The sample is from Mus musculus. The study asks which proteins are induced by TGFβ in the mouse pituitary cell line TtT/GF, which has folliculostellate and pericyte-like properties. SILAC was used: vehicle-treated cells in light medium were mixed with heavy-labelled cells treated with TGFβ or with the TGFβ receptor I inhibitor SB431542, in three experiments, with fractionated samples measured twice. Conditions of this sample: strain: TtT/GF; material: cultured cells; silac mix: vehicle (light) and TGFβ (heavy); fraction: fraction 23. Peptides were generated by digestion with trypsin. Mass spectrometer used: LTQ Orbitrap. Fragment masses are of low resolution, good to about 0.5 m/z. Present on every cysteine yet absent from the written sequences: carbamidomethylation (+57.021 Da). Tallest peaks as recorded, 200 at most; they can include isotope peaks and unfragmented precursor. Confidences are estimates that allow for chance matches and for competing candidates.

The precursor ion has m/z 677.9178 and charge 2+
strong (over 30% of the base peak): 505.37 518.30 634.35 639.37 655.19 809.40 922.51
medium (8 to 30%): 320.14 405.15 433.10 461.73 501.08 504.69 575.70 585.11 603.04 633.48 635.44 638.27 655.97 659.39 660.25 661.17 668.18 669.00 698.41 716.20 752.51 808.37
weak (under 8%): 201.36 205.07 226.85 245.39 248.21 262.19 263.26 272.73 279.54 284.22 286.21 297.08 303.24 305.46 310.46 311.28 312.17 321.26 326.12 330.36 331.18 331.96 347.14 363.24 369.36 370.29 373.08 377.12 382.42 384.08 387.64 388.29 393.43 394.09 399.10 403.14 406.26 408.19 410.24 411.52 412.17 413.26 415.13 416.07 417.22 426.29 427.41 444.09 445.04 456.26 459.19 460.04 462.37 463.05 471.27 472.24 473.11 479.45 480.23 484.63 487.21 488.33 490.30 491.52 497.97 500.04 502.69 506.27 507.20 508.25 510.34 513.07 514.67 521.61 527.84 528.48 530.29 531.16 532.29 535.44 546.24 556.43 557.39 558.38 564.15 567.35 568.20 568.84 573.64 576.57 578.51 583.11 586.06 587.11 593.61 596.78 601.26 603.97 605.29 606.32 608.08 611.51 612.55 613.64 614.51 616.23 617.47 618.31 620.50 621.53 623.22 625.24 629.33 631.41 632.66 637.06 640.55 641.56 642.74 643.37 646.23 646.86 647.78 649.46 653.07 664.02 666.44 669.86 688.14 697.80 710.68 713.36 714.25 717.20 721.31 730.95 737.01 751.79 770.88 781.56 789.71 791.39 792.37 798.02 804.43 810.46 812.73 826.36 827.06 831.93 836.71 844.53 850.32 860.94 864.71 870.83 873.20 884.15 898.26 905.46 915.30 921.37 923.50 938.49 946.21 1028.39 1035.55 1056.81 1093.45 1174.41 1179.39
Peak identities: 505.37 (y4), 639.37 (y5), 752.51 (y6), 809.40 (y7), 922.51 (y8), 461.73 (y8^2), 1035.55 (y9), 518.30 (y9^2), 575.70 (y10^2), 320.14 (b3), 433.10 (b4), 546.24 (b5), 603.04 (b6), 716.20 (b7), 792.37 (y7-17), 415.13 (b4-18), 585.11 (b6-18), 698.41 (b7-18), 405.15 (a4 or y7^2), 669.00 (p-18^2), 416.07 (b4-18 13C), 506.27 (y4 13C), 586.06 (b6-18 13C), 603.97 (b6 13C), 640.55 (y5 13C), 717.20 (b7 13C), 810.46 (y7 13C), 923.50 (y8 13C)
Candidate: GFDILGIK[Label:13C(6)]PVQR[Label:13C(6)] [firm, 99%]
PTMs: a heavy SILAC label on K8 and a heavy SILAC label on R12
Chemical formula: C50[13C]12H103N17O16
Precursor error: +2.9 ppm
Matched intensity: 49%
Bond coverage: 7 of 11
Measured neutral mass: 1353.821 Da
Stretches of unproven order: G1-F2, P9-R12